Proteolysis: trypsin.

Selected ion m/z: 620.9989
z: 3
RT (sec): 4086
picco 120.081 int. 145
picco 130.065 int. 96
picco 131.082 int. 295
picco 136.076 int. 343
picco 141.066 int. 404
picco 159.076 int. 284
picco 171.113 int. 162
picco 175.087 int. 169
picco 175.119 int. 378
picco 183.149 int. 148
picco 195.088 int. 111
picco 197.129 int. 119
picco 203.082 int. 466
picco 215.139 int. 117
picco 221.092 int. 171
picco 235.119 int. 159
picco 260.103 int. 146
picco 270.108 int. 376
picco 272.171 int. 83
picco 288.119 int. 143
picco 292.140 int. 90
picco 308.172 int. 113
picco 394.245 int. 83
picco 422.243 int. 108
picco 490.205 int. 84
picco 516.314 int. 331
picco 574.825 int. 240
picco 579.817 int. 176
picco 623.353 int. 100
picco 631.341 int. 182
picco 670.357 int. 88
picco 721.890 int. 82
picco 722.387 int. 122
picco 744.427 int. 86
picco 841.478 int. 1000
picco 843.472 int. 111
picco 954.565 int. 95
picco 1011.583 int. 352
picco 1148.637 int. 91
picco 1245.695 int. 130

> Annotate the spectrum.
a2 131.082 | b2-H2O 141.066 | b2 159.076 | int. GI 171.113 | y1 175.119 | int. HG 195.088 | int. PH 235.119 | b3-H2O 270.108 | b3 288.119 | int. PHG 292.140 | int. HGI 308.172 | y4 516.314 | y10^2 574.825 | y11^2 623.353 | y5 631.341 | y13-H2O^2 721.890 | y13-NH3^2 722.387 | y6 744.427 | y7 841.478 | y8 954.565 | y9 1011.583 | y10 1148.637 | y11 1245.695

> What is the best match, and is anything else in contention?
GTEIQSPHGIPLDLLDR (very high, 99%)

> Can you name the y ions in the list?
y1, y4, y5, y6, y7, y8, y9, y10 and y11.

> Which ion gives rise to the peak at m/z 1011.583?
That peak, m/z 1011.583, is y9: the last 9 residues (GIPLDLLDR), charge 1+.

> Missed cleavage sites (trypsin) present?
Missed sites: 0.

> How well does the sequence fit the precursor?
From the calculated m/z, 620.9987, an error of +0.4 ppm follows.